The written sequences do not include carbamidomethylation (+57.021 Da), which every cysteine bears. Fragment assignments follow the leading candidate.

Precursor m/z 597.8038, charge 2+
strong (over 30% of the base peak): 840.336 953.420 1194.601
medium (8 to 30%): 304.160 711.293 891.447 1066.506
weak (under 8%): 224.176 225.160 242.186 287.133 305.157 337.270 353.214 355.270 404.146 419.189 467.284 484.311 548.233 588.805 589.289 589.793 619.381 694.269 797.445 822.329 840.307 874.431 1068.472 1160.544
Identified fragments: [(1194.601, "precursor"), (953.420, "y7"), (840.336, "y6"), (304.160, "y2"), (1066.506, "y8"), (711.293, "y5"), (891.447, "b7"), (548.233, "y4"), (355.270, "b3"), (589.793, "precursor-NH3^2+ 13C"), (589.289, "precursor-NH3^2+"), (484.311, "b4"), (419.189, "y3"), (225.160, "b2-NH3"), (822.329, "y6-H2O"), (242.186, "b2"), (694.269, "y5-NH3"), (467.284, "b4-NH3"), (287.133, "y2-NH3"), (588.805, "precursor-H2O^2+"), (224.176, "b2-H2O")]
Best candidate: KLIEYEDER 99%
Modified residues: none; Formula: C52H83N13O19; Calculated monoisotopic mass: 1193.5928 Da; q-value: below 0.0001; Species: Caulobacter vibrioides; Measured neutral mass: 1193.593 Da

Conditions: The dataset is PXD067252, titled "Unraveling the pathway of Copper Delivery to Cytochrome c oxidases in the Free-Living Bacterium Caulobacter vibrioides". The sample was prepared from Caulobacter vibrioides NA1000. The digest was prepared with trypsin. Data acquired on timsTOF Pro.